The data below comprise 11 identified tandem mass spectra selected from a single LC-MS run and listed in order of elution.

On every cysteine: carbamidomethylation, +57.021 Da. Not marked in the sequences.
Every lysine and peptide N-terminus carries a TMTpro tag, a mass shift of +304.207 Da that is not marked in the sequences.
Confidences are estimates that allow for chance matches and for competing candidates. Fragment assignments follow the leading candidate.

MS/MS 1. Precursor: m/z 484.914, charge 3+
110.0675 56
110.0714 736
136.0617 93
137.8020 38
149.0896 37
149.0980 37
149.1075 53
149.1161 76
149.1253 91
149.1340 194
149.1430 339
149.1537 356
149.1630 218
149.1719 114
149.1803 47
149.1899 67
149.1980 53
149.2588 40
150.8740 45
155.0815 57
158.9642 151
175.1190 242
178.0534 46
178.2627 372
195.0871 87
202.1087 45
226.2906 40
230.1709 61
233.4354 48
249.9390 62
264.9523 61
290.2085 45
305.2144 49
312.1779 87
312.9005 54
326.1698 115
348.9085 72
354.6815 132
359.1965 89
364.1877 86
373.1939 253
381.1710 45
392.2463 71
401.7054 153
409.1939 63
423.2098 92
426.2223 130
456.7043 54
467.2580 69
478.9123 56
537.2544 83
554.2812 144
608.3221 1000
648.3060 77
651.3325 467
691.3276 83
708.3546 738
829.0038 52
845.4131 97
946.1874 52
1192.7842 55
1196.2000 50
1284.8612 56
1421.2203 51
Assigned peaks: 175.12 y1, 312.18 y2, 426.22 y3, 554.28 y4, 651.33 y5, 326.17 y5++, 708.35 y6, 354.68 y6++, 845.41 y7, 423.21 y7++, 392.25 b1, 608.32 b3, 373.19 b4++, 401.71 b5++, 409.19 y3-NH3, 537.25 y4-NH3, 691.33 y6-NH3, 364.19 b4-H2O++, 478.91 p-H2O+++, 155.08 int(GP), 195.09 int(HG), 110.07 imm H, 305.21 intact tag
Suggested sequence: STDHGPQNHR, confident
Monoisotopic mass: 1451.7190 Da
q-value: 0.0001
Measured neutral mass: 1451.720 Da

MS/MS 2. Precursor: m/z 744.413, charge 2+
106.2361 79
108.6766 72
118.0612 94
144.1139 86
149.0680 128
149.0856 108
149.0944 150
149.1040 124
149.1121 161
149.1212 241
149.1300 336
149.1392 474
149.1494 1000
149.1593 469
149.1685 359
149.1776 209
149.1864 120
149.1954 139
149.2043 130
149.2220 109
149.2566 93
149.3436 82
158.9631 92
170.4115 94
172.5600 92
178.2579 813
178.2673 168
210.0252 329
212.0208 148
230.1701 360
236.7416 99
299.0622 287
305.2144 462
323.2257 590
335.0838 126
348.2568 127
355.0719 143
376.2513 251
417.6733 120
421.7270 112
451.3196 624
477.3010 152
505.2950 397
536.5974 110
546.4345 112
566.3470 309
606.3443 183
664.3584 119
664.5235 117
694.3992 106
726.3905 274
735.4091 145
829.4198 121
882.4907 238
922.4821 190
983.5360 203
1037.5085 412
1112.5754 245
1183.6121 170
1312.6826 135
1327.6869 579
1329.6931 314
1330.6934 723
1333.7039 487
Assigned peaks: 451.32 y1, 566.35 y2, 694.40 y3, 882.49 y5, 983.54 y6, 1112.58 y7, 376.25 b1, 505.30 b2, 606.34 b3, 922.48 b6, 1037.51 b7, 348.26 a1, 477.30 a2, 735.41 p-H2O++, 305.21 intact tag
Suggested sequence: AETTSQDK, confident
Monoisotopic mass: 1486.8124 Da
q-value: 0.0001
Measured neutral mass: 1486.811 Da

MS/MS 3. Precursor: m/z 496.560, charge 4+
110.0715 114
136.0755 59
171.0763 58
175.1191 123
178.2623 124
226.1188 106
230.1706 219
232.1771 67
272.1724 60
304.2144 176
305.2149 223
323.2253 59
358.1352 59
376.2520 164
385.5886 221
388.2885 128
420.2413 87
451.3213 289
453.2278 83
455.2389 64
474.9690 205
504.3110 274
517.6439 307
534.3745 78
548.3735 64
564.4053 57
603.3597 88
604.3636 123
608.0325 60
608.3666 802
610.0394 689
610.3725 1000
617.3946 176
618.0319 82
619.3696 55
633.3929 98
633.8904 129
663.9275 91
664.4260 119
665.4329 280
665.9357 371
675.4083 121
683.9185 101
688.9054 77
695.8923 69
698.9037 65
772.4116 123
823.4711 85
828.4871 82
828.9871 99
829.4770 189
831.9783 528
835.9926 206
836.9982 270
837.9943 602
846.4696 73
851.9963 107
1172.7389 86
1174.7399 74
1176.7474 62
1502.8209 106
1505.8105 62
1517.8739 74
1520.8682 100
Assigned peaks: 451.32 y1, 304.21 y2++, 385.59 y4+++, 683.92 y6++, 376.25 b1, 504.31 b2, 617.39 b3, 829.48 b5, 688.91 b7++, 675.41 y6-NH3++, 305.21 intact tag
Suggested sequence: AQLPDKDRK, confident
Monoisotopic mass: 1982.2094 Da
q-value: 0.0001
Measured neutral mass: 1982.211 Da

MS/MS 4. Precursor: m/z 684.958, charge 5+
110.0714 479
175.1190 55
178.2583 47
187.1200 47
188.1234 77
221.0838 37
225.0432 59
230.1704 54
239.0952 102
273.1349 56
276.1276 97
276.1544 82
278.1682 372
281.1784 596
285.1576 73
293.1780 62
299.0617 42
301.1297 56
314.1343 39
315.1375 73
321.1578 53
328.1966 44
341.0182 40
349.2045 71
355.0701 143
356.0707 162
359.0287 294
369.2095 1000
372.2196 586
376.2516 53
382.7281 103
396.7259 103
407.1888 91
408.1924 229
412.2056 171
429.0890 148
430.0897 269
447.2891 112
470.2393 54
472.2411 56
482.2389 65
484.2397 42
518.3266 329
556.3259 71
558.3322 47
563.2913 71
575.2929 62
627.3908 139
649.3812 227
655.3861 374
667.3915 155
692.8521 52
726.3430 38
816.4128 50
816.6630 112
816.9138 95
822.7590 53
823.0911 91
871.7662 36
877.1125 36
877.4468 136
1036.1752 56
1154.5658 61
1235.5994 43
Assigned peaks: 175.12 y1, 726.34 y5, 822.76 y15+++, 877.11 y16+++, 376.25 b1, 447.29 b2, 518.33 b3, 655.39 b4, 328.20 b4++, 396.73 b5++, 692.85 y8-NH3++, 627.39 a4, 110.07 imm H, 823.09 y15+++ isotope
Suggested sequence: AAAHHYGAQCDKTNKEFMLCR, probable
Monoisotopic mass: 3419.7471 Da
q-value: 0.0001
Measured neutral mass: 3419.754 Da

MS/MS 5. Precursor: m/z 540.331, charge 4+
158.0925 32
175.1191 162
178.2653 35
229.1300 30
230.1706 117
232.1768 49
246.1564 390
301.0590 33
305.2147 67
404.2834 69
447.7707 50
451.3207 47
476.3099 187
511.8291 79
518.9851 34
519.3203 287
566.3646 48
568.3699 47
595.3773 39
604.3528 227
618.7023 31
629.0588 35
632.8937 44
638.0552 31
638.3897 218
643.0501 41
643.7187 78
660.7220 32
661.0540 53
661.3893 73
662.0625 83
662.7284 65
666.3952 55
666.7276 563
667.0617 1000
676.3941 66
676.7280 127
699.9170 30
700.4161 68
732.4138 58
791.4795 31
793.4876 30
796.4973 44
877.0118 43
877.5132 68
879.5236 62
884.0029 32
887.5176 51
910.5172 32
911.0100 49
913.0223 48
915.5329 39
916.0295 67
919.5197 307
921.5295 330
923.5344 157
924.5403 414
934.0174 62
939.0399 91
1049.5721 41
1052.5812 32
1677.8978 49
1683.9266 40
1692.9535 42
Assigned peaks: 175.12 y1, 246.16 y2, 447.77 y5++, 604.35 y8++, 404.28 b1, 476.31 b3++, 511.83 b4++, 568.37 b5++, 632.89 b6++, 566.36 b7+++, 595.38 b8+++, 638.39 b9+++, 662.06 b10+++, 158.09 y1-NH3, 229.13 y2-NH3, 877.51 y5-NH3, 305.21 intact tag
Suggested sequence: VKDALEKSEAR, confident
Monoisotopic mass: 2157.2939 Da
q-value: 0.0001
Measured neutral mass: 2157.295 Da

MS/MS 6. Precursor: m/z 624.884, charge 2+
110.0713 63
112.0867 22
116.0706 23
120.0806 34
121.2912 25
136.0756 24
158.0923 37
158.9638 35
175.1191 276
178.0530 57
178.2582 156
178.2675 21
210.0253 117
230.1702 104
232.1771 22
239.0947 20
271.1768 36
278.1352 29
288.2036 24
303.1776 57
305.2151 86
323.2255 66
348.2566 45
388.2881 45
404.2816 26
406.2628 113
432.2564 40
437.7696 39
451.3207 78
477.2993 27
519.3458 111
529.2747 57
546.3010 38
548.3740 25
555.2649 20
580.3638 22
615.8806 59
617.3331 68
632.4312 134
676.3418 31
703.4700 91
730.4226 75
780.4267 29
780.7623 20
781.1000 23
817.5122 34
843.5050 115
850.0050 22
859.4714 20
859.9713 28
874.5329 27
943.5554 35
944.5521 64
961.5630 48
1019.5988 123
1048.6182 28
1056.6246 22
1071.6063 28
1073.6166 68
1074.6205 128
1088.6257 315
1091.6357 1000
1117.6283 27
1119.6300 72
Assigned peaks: 175.12 y1, 288.20 y2, 432.26 y4, 546.30 y5, 617.33 y6, 730.42 y7, 843.51 y8, 406.26 b1, 519.35 b2, 632.43 b3, 703.47 b4, 817.51 b5, 874.53 b6, 961.56 b7, 158.09 y1-NH3, 271.18 y2-NH3, 529.27 y5-NH3, 943.56 b7-H2O, 615.88 p-H2O++, 112.09 imm R-NH3, 305.22 intact tag
Suggested sequence: TILANGSLR, confident
Monoisotopic mass: 1247.7522 Da
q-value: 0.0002
Measured neutral mass: 1247.753 Da

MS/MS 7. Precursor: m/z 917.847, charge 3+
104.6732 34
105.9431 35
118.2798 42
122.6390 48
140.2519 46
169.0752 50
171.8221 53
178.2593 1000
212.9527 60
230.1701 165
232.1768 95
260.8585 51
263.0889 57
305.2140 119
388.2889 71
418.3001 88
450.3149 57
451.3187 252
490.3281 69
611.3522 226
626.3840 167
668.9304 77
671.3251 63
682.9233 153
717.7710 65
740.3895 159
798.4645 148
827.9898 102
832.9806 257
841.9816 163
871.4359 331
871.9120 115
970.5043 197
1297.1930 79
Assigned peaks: 451.32 y1, 611.35 y2, 740.39 y3, 871.44 y4, 970.50 y5, 418.30 b1, 490.33 b3++, 626.38 b6++, 682.92 b7++, 798.46 b10++, 841.98 b11++, 832.98 b11-H2O++, 305.21 intact tag
Suggested sequence: LKETNGLSGSSVVMECK, confident
Monoisotopic mass: 2750.5128 Da
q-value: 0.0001
Measured neutral mass: 2750.519 Da

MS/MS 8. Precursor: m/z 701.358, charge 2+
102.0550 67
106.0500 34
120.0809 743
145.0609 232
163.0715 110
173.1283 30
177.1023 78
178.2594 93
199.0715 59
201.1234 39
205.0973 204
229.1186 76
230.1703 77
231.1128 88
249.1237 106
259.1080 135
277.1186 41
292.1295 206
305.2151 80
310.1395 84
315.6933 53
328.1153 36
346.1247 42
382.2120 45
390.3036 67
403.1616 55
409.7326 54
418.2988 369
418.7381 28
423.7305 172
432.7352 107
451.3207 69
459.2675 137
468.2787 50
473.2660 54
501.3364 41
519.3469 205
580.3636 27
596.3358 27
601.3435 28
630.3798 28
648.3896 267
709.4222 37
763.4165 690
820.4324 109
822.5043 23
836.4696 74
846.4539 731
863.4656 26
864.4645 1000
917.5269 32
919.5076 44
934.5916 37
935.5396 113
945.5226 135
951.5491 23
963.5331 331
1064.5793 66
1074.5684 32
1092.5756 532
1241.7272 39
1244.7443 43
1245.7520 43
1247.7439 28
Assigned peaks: 106.05 y1, 163.07 y2, 310.14 y3, 418.30 b1, 519.35 b2, 648.39 b3, 763.42 b4, 864.46 b5, 963.53 b6, 1092.58 b7, 145.06 y2-H2O, 292.13 y3-H2O, 501.34 b2-H2O, 630.38 b3-H2O, 846.45 b5-H2O, 945.52 b6-H2O, 1074.57 b7-H2O, 390.30 a1, 836.47 a5, 935.54 a6, 1064.58 a7, 173.13 int(TV-CO), 177.10 int(FG-CO), 201.12 int(TV), 205.10 int(FG), 229.12 int(VE), 249.12 int(EF-CO), 259.11 int(EF-H2O), 277.12 int(EF), 328.12 int(TED-H2O), 346.12 int(TED), 102.06 imm E, 120.08 imm F, 305.22 intact tag
Suggested sequence: ITEDTVEFGS, confident
Monoisotopic mass: 1400.6996 Da
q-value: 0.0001
Measured neutral mass: 1400.701 Da

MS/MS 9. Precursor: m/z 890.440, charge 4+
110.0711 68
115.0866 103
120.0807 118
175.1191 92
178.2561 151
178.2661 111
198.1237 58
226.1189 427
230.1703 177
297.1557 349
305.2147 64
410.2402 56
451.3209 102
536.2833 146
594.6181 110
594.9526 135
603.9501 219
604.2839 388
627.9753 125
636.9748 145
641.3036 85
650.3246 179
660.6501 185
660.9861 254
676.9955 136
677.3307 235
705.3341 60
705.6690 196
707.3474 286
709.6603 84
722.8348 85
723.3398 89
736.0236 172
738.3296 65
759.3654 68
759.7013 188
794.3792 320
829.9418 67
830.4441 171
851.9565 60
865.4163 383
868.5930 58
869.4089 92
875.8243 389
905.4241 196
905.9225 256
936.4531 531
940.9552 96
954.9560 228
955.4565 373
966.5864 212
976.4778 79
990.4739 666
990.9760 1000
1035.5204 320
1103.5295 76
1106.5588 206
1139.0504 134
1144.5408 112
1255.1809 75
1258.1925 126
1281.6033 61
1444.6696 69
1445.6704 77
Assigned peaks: 175.12 y1, 650.32 y6, 707.35 y7, 794.38 y8, 865.42 y9, 936.45 y10, 1035.52 y11, 1106.56 y12, 869.41 b4, 1144.54 b6, 1281.60 b7, 641.30 b7++, 1444.67 b8, 722.83 b8++, 723.34 b3-NH3, 297.16 int(APQ), 410.24 int(PQAL), 110.07 imm H, 120.08 imm F, 305.21 intact tag, 1445.67 b8 isotope
Suggested sequence: FCQEFQHYPAM[Oxidation]GGVAPQALAVAASGPGSSFR, probable
Monoisotopic mass: 3557.7145 Da
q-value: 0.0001
Measured neutral mass: 3557.731 Da

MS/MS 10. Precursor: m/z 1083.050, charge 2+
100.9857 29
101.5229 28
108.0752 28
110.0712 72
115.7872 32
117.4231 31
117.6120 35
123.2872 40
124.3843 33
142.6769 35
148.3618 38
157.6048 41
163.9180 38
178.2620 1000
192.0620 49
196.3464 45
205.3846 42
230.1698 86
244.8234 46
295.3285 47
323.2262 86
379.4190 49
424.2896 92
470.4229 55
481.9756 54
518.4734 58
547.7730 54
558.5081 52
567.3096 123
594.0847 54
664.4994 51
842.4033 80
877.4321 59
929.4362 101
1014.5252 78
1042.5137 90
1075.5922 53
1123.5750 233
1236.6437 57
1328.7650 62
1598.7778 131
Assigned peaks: 842.40 y7, 1123.58 y10, 1236.64 y11, 1598.78 y14, 567.31 b2, 929.44 b5, 1042.51 b6, 424.29 a1, 1014.53 a6
Suggested sequence: FDTTCLPLASTTQYSR, probable
Monoisotopic mass: 2164.0795 Da
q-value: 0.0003
Measured neutral mass: 2164.085 Da

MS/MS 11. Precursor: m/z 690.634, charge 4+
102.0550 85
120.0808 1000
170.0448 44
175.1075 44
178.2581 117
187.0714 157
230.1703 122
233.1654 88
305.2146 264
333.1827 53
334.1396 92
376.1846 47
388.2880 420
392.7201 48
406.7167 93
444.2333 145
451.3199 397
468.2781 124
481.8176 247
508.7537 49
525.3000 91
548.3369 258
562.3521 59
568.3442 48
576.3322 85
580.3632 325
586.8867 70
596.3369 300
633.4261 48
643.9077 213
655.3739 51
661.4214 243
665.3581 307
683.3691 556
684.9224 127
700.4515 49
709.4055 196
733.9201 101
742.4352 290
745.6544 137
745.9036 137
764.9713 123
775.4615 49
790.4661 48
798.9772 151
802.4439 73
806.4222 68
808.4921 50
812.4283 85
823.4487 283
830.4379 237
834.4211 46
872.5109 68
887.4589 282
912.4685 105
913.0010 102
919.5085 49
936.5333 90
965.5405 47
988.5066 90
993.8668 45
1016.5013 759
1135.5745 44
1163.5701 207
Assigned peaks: 451.32 y1, 580.36 y2, 709.41 y3, 823.45 y4, 936.53 y5, 684.92 y6++, 742.44 y7++, 798.98 y8++, 872.51 y9++, 965.54 y11++, 468.28 b1, 525.30 b2, 596.34 b3, 683.37 b4, 830.44 b5, 887.46 b6, 1016.50 b7, 1163.57 b8, 562.35 y2-H2O, 806.42 y4-NH3, 919.51 y5-NH3, 733.92 y7-NH3++, 790.47 y8-NH3++, 665.36 b4-H2O, 812.43 b5-H2O, 568.34 a3, 655.37 a4, 802.44 a5, 988.51 a7, 1135.57 a8, 187.07 int(GE), 334.14 int(FGE), 376.18 int(FID), 548.34 int(DK), 661.42 int(IDK), 775.46 int(DKLN), 808.49 int(FIDK), 102.06 imm E, 120.08 imm F, 305.21 intact tag
Suggested sequence: YGASFGEFIDKLNEEK, confident
Monoisotopic mass: 2758.4999 Da
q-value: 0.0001
Measured neutral mass: 2758.507 Da

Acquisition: Taxon: Mus musculus. Conditions of this sample: material: heart. Proteolytic enzyme: trypsin. Note that the data were acquired on Orbitrap Fusion Lumos with HCD fragmentation.